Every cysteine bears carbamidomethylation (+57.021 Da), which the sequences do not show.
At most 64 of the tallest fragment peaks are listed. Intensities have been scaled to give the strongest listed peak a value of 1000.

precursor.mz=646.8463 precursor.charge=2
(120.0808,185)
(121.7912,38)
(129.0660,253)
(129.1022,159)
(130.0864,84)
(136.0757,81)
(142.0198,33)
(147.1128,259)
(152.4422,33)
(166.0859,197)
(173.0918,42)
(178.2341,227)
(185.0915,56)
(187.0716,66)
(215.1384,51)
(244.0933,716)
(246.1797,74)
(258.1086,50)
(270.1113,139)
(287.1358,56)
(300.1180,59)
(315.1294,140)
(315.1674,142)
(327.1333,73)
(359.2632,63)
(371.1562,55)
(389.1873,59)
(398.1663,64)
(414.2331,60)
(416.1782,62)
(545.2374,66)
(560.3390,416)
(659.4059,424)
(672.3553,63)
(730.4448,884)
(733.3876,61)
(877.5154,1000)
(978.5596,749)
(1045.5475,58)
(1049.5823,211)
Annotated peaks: 147.1128 -> y1, 246.1797 -> y2, 359.2632 -> y3, 560.3390 -> y5, 659.4059 -> y6, 730.4448 -> y7, 877.5154 -> y8, 978.5596 -> y9, 1049.5823 -> y10, 129.0660 -> b2, 244.0933 -> b3, 315.1294 -> b4, 416.1782 -> b5, 129.1022 -> y1-H2O, 130.0864 -> y1-NH3, 398.1663 -> b5-H2O, 545.2374 -> b6-H2O, 287.1358 -> a4, 173.0918 -> internal-AT, 187.0716 -> internal-AD, 258.1086 -> internal-ADA, 315.1674 -> internal-SNL, 414.2331 -> internal-VSNL, 120.0808 -> F immonium
ID: GADATFAVSNLVK 99%
Modified residues: none
Monoisotopic mass: 1291.6772 Da
Precursor error: +0.6 ppm
Cleavages seen: 10 of 12
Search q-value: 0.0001
Protein match: Collagen alpha-1(IV) chain (LOC113501210, A0A7E5WBL6)
Protein positions: 693-705
Protein's organism: Trichoplusia ni
Measured neutral mass: 1291.678 Da

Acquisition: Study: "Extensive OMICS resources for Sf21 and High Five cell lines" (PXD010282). Species in the dataset: Spodoptera frugiperda and Trichoplusia ni. Experimental condition: strain: High Five; material: cells; extract: tryptic peptides, high pH reversed-phase prefractionated; method: MaxQuant Andromeda peak list, HCD FTMS. The peptides come from proteins digested with trypsin. Note that fragments of known charge are reported as if singly charged.